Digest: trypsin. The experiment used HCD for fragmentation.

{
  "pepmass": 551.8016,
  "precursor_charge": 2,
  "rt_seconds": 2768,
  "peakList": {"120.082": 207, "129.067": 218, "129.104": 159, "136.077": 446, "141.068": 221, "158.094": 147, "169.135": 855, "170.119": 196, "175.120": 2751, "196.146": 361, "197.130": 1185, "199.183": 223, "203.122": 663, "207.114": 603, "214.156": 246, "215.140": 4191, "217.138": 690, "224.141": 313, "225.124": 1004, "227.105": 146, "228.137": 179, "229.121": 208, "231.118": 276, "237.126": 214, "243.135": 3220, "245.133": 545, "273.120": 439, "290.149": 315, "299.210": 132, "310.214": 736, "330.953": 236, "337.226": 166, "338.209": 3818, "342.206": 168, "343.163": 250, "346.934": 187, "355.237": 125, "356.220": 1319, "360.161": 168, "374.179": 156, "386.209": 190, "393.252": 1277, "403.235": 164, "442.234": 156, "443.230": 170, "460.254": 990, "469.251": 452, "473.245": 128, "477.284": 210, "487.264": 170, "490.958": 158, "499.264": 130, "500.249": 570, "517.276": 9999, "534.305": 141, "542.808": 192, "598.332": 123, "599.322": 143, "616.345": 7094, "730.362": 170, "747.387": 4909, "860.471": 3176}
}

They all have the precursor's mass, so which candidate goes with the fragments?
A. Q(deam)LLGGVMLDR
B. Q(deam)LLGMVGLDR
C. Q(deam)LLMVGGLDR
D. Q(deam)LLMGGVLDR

Best fit: C
The number of matched b and y ions is 7 for A, 8 for B, 11 for C and 9 for D.

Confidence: 99%
Fragment ions:
517.276,y5
616.345,y6
747.387,y7
215.140,a2
338.209,b3-H2O
243.135,b2
860.471,y8
175.120,y1
356.220,b3
225.124,b2-H2O
460.254,y4
217.138,internal-LM-CO
203.122,internal-MV-CO
500.249,y5-NH3
245.133,internal-LM
469.251,b4-H2O
273.120,y2-NH3
290.149,y2
231.118,internal-MV
343.163,internal-GGLD
229.121,internal-LD
386.209,y3-NH3
228.137,internal-GGL
443.230,y4-NH3
730.362,y7-NH3
487.264,b4
403.235,y3
158.094,y1-NH3
599.322,y6-NH3
499.264,y5-H2O
598.332,y6-H2O